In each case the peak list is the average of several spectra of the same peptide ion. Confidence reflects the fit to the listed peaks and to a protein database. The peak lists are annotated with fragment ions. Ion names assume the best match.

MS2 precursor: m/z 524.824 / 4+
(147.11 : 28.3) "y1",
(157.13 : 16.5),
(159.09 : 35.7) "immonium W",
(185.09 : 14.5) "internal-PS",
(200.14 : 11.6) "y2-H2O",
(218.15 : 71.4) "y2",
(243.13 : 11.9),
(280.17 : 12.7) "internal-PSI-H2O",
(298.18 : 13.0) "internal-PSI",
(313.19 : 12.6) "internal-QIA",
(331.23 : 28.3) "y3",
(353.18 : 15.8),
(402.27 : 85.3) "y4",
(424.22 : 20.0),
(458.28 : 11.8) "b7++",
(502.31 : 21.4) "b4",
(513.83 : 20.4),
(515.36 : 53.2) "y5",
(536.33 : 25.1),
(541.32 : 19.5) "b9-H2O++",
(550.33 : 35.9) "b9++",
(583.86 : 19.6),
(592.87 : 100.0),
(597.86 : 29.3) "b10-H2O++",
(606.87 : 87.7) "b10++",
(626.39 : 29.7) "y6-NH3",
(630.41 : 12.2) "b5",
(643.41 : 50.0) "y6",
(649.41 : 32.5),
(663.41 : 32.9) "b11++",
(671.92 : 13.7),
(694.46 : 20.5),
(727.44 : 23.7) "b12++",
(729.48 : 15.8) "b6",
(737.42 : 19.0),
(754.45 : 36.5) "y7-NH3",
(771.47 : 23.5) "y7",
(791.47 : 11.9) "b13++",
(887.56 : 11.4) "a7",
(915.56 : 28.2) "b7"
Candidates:
- FRVVKVWPSILQQIAIAK (near certain, 99%)
PTMs: none | Molecular formula: C101H166N26O22 | Theoretical neutral mass: 2095.2670 Da | Matched intensity: 73% | Backbone bonds with an ion: 13 of 17 | Protein match: Serine/threonine kinase YeaG (yeaG, P0ACY3) | Location: 194-211 | Species: Escherichia coli

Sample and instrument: The sample was taken from Escherichia coli. Fragmentation was carried out by HCD.